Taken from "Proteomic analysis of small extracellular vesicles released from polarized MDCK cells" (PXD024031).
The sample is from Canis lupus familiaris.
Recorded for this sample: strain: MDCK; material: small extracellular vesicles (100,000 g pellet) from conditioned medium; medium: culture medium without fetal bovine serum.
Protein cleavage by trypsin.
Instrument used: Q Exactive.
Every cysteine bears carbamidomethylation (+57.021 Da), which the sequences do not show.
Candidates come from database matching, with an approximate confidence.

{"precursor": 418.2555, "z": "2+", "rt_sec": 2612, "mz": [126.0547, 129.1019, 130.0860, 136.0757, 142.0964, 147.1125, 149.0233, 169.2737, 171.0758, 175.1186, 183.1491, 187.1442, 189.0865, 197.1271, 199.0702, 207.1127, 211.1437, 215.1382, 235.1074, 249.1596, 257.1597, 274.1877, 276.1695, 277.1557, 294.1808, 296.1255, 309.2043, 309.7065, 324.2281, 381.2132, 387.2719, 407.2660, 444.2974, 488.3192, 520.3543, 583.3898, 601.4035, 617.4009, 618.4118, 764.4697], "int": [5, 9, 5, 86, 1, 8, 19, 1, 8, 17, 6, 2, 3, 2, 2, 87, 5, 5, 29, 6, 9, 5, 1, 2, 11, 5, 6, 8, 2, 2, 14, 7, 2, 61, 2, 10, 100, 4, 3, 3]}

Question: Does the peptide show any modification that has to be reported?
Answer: None.

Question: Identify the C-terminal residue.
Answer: Arginine (R).

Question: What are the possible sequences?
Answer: AYLTLVR
Match probability: 0.99

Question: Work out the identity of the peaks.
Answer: imm Y 136.0757, y1 175.1186, internal LT-28 187.1442, internal LT-18 197.1271, a2 207.1127, internal LT 215.1382, b2 235.1074, internal YL-28 249.1596, y2-17 257.1597, y2 274.1877, internal YL 277.1557, y3 387.2719, y4 488.3192, y5-18 583.3898, y5 601.4035, y6 764.4697

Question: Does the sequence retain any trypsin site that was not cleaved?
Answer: No missed cleavages.

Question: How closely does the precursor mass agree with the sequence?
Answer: Theoretical m/z = 418.2554, thus error = +0.1 ppm.

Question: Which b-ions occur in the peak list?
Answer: b2.